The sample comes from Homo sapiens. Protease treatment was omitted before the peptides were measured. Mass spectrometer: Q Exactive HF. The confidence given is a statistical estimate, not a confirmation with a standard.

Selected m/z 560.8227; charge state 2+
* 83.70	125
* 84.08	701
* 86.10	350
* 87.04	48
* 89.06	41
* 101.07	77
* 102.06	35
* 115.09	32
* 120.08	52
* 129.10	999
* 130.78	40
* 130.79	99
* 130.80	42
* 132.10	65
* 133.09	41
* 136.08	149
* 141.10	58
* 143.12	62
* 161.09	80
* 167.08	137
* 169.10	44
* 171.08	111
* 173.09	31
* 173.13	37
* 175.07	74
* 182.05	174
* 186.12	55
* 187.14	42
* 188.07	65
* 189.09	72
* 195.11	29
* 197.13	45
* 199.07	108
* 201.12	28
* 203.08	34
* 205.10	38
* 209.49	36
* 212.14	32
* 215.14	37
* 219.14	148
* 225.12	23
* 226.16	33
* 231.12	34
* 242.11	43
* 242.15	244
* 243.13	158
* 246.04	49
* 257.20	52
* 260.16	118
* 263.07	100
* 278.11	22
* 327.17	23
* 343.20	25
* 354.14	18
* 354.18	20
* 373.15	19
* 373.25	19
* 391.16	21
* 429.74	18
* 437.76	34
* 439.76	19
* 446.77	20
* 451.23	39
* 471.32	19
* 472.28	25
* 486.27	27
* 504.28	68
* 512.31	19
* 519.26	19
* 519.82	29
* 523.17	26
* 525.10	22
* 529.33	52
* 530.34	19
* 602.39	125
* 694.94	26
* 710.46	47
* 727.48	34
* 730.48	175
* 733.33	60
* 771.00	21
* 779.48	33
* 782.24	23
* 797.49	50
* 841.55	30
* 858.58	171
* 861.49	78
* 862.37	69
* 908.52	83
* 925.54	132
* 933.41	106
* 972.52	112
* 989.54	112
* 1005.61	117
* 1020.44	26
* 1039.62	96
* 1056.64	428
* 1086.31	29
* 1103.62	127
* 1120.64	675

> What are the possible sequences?
1) DM[+15.9949]KKKTLQL - 0.99

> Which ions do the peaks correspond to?
y1 +L = 132.10, y2 +Q = 260.16, y3 +L = 373.25, y5 +KT = 602.39, y6 +K = 730.48, y7 +K = 858.58, y8 +M[+15.9949] = 1005.61, b2 +DM[+15.9949] = 263.07, b3 +K = 391.16, b4 +K = 519.26, b7 +KTL = 861.49, b8 +Q = 989.54, y2-H2O = 242.15, y2-NH3 = 243.13, y7-NH3 = 841.55, b2-CH4SO = 199.07, b3-CH4SO = 327.17, b3-H2O = 373.15, b7-CH4SO = 797.49, b8-CH4SO = 925.54, b8-NH3 = 972.52, b8-H2O++ = 486.27, precursor = 1120.64, TLQ internal = 343.20, Imm-K-NH3 = 84.08, Imm-L/I = 86.10, Imm-Q = 101.07

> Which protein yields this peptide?
Dedicator of cytokinesis protein 8 (DOCK8, Q8NF50), residues 1951 to 1959.

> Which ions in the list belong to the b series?
b2, b3, b4, b7 and b8.

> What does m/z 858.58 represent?
m/z 858.58, ion y7, the last 7 residues (KKKTLQL), charge 1+.

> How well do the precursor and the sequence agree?
The deviation from the calculated m/z of 560.8234 is -1.2 ppm.